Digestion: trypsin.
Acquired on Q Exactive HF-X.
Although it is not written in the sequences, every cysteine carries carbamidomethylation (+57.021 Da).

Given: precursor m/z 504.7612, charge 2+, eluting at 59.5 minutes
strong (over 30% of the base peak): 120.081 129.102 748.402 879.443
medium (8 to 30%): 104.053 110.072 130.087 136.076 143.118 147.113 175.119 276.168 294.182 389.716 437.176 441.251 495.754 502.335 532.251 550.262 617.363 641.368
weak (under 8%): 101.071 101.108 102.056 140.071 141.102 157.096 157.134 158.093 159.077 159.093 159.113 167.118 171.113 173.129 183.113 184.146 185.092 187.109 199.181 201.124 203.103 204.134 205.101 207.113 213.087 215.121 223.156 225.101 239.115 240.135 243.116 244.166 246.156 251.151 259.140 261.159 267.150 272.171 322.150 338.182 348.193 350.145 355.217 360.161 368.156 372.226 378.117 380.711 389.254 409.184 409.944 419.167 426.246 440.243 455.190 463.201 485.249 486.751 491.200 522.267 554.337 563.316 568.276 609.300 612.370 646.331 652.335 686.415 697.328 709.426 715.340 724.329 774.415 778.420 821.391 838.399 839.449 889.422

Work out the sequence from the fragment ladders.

Converting the precursor at m/z 504.7612 (2+) to neutral mass gives 1007.508 Da.

y ladder as read from the C-terminus, with water plus a proton (19.018) as the base:
y1 147.113: +128.095 = K
y2 294.182: +147.069 = F
y3 441.251: +147.069 = F
y4 554.337: +113.086 = L/I
y5 641.368: +87.031 = S
y6 778.420: +137.052 = H
Subtracting the last y ion from MH+: 230.10 = a gap that could be E + T, or M + V

For the b series, read from the N-terminus and start from a proton (1.007):
b? 368.156: +367.149 = a stretch that the mass alone does not identify
b? 455.190: +87.034 = S
b? 568.276: +113.086 = L/I
b? 715.340: +147.064 = F
Going from the last b ion to the whole peptide (MH+ minus water): 275.16 = a gap that could be F + K

Reading, N- to C-terminus: [230.10]HSLFFK (unresolved stretches are given as masses). Leu and Ile weigh the same, so both are written L.

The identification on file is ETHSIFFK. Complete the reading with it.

ET weighs 230.090, for the gap of 230.10.
Calculated mass 1007.508 Da; observed 1007.508 Da.

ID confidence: high
Peak annotations: 101.11 -> imm K | 102.06 -> a1 | 110.07 -> imm H | 120.08 -> imm F | 129.10 -> y1-H2O | 130.09 -> y1-NH3 | 147.11 -> y1 | 203.10 -> a2 | 213.09 -> b2-H2O | 294.18 -> y2 | 338.18 -> internal HSI | 348.19 -> internal SIF | 350.15 -> b3-H2O | 368.16 -> b3 | 380.71 -> y6-H2O 2+ | 389.72 -> y6 2+ | 437.18 -> b4-H2O | 440.24 -> y7 2+ | 441.25 -> y3 | 455.19 -> b4 | 485.25 -> internal HSIF | 495.75 -> precursor-H2O 2+ | 550.26 -> b5-H2O | 554.34 -> y4 | 568.28 -> b5 | 641.37 -> y5 | 697.33 -> b6-H2O | 715.34 -> b6 | 778.42 -> y6